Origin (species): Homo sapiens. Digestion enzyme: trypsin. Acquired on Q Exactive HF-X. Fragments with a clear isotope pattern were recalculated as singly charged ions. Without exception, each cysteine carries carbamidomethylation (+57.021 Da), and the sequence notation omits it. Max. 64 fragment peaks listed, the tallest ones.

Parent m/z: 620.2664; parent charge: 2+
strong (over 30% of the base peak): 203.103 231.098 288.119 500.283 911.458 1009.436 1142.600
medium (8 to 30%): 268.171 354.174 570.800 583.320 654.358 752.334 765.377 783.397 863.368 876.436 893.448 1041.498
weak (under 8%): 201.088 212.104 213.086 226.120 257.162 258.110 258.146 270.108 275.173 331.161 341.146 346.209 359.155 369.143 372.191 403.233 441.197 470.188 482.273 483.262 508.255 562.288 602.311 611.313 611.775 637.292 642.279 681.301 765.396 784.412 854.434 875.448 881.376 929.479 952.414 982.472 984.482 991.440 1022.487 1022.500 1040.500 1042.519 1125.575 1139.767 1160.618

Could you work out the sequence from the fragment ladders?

Charge 2+ and m/z 620.2664 put the neutral mass of the precursor at 1238.518 Da.

y ions read from the C-terminal end; the starting point is water plus a proton (19.018):
y2 275.173: +256.155 = a gap that could be K + Q
y3 346.209: +71.036 = A
y4 403.233: +57.024 = G
y5 500.283: +97.050 = P
y6 681.301: +181.018 = T(+79.97)
y7 752.334: +71.033 = A
y8 881.376: +129.042 = E
y9 952.414: +71.038 = A
y10 1009.436: +57.022 = G
Whole peptide (MH+) minus the last y ion: 230.09 = a gap that could be E + T, or M + V

Reading from the N-terminal end, the b series starts at a proton (1.007):
b2 231.098: +230.091 = a gap that could be E + T, or M + V
b3 288.119: +57.021 = G
b4 359.155: +71.036 = A

These steps get as far as <gap 230.091>GAEAT[+79.9663]PGA<gap 256.155>, leaving the gaps open.

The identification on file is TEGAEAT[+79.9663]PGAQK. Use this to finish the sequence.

Gap 230.091 -> TE (230.090)
Gap 256.155 -> QK (256.154)
Whole peptide: calculated 1238.518 Da, measured 1238.518.

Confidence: 0.99
Ions assigned: 201.088 int. AE, 203.103 a2, 213.086 b2-H2O, 226.120 int. PGA, 231.098 b2, 257.162 y2-H2O, 258.110 int. EGA, 258.146 y2-NH3, 270.108 b3-H2O, 275.173 y2, 288.119 b3, 331.161 a4, 346.209 y3, 354.174 int. PGAQ, 359.155 b4, 403.233 y4, 441.197 y8^2, 470.188 b5-H2O, 483.262 y5-NH3, 500.283 y5, 583.320 y6-H3PO4, 642.279 b7-H3PO4, 654.358 y7-H3PO4, 681.301 y6, 752.334 y7, 783.397 y8-H3PO4, 854.434 y9-H3PO4, 863.368 y8-H2O, 881.376 y8, 911.458 y10-H3PO4, 952.414 y9, 1009.436 y10, 1040.500 y11-H3PO4